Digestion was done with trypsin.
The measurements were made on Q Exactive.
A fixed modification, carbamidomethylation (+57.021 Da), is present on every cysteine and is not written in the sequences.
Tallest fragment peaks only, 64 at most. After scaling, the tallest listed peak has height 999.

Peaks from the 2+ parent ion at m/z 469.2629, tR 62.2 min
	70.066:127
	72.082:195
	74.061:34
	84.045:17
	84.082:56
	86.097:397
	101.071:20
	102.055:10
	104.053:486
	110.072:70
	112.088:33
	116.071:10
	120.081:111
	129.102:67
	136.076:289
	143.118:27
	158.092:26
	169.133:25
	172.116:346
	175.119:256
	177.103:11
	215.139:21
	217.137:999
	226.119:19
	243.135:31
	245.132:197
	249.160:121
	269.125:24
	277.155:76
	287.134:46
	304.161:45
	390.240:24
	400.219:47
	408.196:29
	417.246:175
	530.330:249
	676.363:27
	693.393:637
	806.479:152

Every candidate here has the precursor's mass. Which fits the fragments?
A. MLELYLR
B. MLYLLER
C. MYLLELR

Result: B, MLYLLER. Tally of matched b and y ions: 4 for A, 8 for B and 5 for C.

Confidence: almost certain
Peak identities:
m/z 84.05: E-H2O immonium
m/z 86.10: L/I immonium
m/z 102.06: E immonium
m/z 104.05: M immonium
m/z 112.09: R-NH3 immonium
m/z 136.08: Y immonium
m/z 158.09: y1-NH3
m/z 175.12: y1
m/z 215.14: int LE-CO
m/z 217.14: a2
m/z 243.14: int LE
m/z 245.13: b2
m/z 249.16: int LY-CO
m/z 277.16: int LY
m/z 287.13: y2-NH3
m/z 304.16: y2
m/z 390.24: int LYL
m/z 400.22: y3-NH3
m/z 408.20: b3
m/z 417.25: y3
m/z 530.33: y4
m/z 676.36: y5-NH3
m/z 693.39: y5
m/z 806.48: y6